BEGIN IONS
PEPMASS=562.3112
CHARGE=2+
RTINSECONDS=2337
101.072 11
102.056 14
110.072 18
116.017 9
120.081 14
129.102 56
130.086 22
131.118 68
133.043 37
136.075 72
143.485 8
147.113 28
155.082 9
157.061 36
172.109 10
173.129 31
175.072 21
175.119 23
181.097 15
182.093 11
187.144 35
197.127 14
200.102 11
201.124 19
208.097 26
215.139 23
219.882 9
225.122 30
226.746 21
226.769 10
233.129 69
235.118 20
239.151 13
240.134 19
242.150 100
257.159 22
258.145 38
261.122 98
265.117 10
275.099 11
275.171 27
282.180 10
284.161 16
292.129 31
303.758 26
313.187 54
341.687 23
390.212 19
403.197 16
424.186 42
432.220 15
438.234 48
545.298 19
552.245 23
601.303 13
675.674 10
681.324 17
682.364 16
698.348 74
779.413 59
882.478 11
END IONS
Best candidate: IQALPYYQK
Confidence: 99%
Other possibilities: none
Monoisotopic mass: 1122.6073 Da; Explained intensity: 41%; Protein match: Glutathione S transferase E11, isoform A (GstE11, Q7JVZ8); Location: 194-202
Identified fragments:
- imm(Q), 101.072
- y1-H2O, 129.102
- y1-NH3, 130.086
- imm(Y), 136.075
- y1, 147.113
- b2-NH3, 225.122
- b2, 242.150
- y2-H2O, 257.159
- y2-NH3, 258.145
- y2, 275.171
- internal ALP, 282.180
- b3, 313.187
- internal PYY, 424.186
- y3, 438.234
- internal PYYQ, 552.245
- y4, 601.303
- y5-NH3, 681.324
- y5, 698.348
- y7, 882.478

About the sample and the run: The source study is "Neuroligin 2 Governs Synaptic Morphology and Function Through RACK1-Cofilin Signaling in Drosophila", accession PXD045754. Sample species: Drosophila melanogaster. Recorded for this sample: extract: affinity pull-down. The protease here was trypsin. Instrument: Q Exactive; fragmentation: HCD.